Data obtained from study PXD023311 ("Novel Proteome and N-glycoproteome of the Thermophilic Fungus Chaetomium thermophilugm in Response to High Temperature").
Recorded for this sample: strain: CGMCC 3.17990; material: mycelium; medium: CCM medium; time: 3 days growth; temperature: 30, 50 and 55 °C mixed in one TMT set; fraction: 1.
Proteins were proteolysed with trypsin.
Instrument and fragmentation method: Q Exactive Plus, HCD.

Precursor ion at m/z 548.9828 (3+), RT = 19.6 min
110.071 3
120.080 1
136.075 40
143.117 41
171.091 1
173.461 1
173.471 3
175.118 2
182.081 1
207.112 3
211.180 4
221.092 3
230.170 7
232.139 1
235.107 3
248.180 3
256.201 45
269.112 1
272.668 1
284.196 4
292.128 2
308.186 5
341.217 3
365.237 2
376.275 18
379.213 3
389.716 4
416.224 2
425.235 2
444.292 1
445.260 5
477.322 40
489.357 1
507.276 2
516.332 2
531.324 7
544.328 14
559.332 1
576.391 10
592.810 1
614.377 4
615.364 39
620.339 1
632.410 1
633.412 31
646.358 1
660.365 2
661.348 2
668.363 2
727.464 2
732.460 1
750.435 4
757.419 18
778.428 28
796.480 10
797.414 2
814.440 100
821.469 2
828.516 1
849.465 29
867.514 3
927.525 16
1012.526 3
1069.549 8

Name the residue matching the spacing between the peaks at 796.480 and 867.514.
With a residue mass of 71.037, alanine (A) matches the gap of 71.034.

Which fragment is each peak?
[(136.075, "immonium Y"), (207.112, "AY-CO internal"), (221.092, "YG internal"), (230.170, "tag ion"), (235.107, "AY internal"), (292.128, "AYG internal"), (376.275, "y1"), (445.260, "b2"), (477.322, "y2"), (507.276, "y7-NH3++"), (516.332, "a3"), (544.328, "b3"), (576.391, "y3"), (615.364, "b4"), (633.412, "y4"), (750.435, "a5"), (778.428, "b5"), (796.480, "y5"), (821.469, "a6"), (849.465, "b6"), (867.514, "y6"), (1012.526, "b7"), (1069.549, "b8")]

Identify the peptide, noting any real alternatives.
[TMT6plex]-TNVAYAYGVTK[TMT6plex] (confidence 99%)

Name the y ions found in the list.
y1, y2, y3, y4, y5 and y6.

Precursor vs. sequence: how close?
From the calculated m/z, 548.9836, an error of -1.4 ppm follows.

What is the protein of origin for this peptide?
Amidohydrolase-related domain-containing protein (CTHT_0019320, G0S318, Chaetomium thermophilum), residues 693 to 703.